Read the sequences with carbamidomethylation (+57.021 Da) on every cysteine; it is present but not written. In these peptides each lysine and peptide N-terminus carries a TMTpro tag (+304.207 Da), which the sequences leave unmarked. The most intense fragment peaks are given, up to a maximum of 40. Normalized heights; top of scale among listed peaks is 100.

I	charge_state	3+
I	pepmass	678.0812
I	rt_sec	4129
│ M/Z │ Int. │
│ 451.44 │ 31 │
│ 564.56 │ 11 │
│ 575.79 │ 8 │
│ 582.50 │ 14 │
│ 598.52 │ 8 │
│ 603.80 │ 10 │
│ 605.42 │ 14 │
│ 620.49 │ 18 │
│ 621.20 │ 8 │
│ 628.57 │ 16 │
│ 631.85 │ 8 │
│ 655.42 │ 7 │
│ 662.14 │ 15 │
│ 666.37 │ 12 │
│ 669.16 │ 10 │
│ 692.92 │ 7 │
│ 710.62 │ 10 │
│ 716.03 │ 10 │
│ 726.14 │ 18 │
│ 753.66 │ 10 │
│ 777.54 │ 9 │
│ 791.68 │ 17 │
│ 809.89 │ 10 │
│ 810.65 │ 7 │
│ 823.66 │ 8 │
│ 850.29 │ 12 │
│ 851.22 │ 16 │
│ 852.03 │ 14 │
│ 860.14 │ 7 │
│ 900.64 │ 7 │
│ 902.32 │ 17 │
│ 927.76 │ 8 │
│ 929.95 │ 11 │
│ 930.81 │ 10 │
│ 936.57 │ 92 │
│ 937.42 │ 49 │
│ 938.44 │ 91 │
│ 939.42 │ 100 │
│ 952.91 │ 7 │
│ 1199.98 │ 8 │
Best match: TEIEKLQMK, very high
Modified residues: only the fixed ones | Chemical formula: C72[13C]21H161N15[15N]6O25S | Precursor mass error: -0.1 ppm | Share of listed intensity explained: 24% | Backbone bonds with an ion: 6 of 8 | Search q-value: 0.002 | Residues whose order the peaks leave open: T1-I3
Peaks accounted for: y1 at 451.44, b7++ at 726.14, a3 at 620.49, b8++ at 791.68, y5++ at 628.57, b6++ at 662.14, y2 at 582.50, b5++ at 605.42, y3 at 710.62, b4 at 777.54, y4 at 823.66, y6++ at 692.92

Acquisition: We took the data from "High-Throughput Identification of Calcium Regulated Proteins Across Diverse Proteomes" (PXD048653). The sample analysed here came from Homo sapiens. The sample: strain: HEK293T; material: cell lysate, soluble fraction after heating; treatment: thermal gradient 42-62 °C (PISA). Cleaved with trypsin. Instrument: Orbitrap Eclipse, CID. The fragment scans are low resolution (about ±0.5 m/z).